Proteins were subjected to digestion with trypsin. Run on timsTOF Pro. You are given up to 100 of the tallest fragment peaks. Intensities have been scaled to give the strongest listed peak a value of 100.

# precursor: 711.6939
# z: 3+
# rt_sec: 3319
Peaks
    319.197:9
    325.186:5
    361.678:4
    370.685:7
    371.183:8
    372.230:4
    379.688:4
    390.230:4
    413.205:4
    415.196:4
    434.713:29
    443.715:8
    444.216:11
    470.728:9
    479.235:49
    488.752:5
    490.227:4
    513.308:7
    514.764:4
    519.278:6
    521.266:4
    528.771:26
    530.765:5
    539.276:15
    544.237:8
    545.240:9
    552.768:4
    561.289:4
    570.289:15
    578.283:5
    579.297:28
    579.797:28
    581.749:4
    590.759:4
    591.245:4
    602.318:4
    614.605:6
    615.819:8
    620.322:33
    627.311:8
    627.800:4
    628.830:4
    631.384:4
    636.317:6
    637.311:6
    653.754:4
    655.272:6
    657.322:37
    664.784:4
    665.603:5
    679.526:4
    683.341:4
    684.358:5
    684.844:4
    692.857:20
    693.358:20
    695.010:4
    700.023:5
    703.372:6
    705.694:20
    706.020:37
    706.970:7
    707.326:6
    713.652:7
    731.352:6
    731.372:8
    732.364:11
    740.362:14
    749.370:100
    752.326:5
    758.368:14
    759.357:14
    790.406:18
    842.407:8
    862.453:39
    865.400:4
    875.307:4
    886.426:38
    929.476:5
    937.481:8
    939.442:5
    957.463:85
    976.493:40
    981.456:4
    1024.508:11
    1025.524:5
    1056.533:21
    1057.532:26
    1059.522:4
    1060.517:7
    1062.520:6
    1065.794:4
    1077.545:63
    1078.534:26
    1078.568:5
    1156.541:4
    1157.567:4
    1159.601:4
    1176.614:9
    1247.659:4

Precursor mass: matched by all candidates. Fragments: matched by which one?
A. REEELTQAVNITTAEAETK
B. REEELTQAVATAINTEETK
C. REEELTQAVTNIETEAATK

The answer is C.

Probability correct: 99%
Marked peaks:
- 749.370: y7
- 957.463: b8
- 1077.545: y10
- 479.235: b8 2+
- 976.493: y9
- 862.453: y8
- 886.426: b7
- 706.020: precursor-NH3 3+
- 657.322: b5
- 620.322: y6
- 434.713: b7-H2O 2+
- 579.797: y11-H2O 2+
- 579.297: b10 2+
- 1057.532: b9 iso1
- 528.771: b9 2+
- 1056.533: b9
- 705.694: precursor-H2O 3+
- 693.358: b12 2+ iso1
- 692.857: b12 2+
- 539.276: y10 2+
- 570.289: b10-H2O 2+
- 740.362: b6-H2O
- 758.368: b6
- 470.728: b8-NH3 2+
- 319.197: y3
- 1176.614: y11
- 627.311: b11-H2O 2+
- 615.819: y12-NH3 2+
- 443.715: b7 2+
- 544.237: b4
- 370.685: b6-H2O 2+
- 1060.517: y10-NH3
- 519.278: y5
- 636.317: b11 2+
- 731.352: y7-H2O
- 530.765: y10-NH3 2+
- 488.752: y9 2+
- 1247.659: y12
- 1059.522: y10-H2O
- 415.196: b3
- 390.230: y4
- 602.318: y6-H2O
- 1157.567: b10
- 379.688: b6 2+
- 627.800: b11-NH3 2+